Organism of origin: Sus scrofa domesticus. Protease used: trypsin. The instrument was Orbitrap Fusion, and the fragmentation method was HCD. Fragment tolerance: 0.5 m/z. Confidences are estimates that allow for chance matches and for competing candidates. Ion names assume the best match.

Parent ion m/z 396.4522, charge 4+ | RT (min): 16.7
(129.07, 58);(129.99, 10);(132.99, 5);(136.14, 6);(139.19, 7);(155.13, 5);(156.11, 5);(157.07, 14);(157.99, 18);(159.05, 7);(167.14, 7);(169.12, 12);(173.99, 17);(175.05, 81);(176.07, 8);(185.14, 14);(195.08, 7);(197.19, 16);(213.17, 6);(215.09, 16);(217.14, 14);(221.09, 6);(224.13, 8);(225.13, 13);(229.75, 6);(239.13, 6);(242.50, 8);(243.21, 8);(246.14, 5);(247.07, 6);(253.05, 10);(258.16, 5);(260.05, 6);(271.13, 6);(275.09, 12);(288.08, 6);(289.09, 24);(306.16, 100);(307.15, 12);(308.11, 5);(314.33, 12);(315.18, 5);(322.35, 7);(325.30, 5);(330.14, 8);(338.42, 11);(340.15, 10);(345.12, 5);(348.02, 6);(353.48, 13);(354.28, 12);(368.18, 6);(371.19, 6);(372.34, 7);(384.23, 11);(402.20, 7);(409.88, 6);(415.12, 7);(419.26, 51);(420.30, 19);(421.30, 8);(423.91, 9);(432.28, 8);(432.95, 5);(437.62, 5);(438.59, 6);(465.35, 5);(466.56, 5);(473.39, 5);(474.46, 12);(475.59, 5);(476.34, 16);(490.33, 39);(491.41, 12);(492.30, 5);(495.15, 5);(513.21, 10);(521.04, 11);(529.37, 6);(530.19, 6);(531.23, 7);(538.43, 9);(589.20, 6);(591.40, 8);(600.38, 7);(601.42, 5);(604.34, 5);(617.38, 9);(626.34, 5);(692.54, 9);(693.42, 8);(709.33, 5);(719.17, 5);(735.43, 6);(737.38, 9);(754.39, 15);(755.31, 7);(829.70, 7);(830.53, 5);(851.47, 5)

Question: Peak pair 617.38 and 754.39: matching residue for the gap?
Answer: Observed difference: 137.01. Matching residue: histidine (H). Residue mass: 137.06.

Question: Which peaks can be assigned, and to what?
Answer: 175.05 (y1), 306.16 (y2), 419.26 (y3), 490.33 (y4), 591.40 (y5), 692.54 (y6), 371.19 (b3), 617.38 (b5), 754.39 (b6), 225.13 (b2-17), 737.38 (b6-17), 538.43 (b9-18^2), 420.30 (y3+i), 491.41 (y4+i), 755.31 (b6+i)

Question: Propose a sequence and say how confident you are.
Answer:
- KLEMDHHTTALMR (high)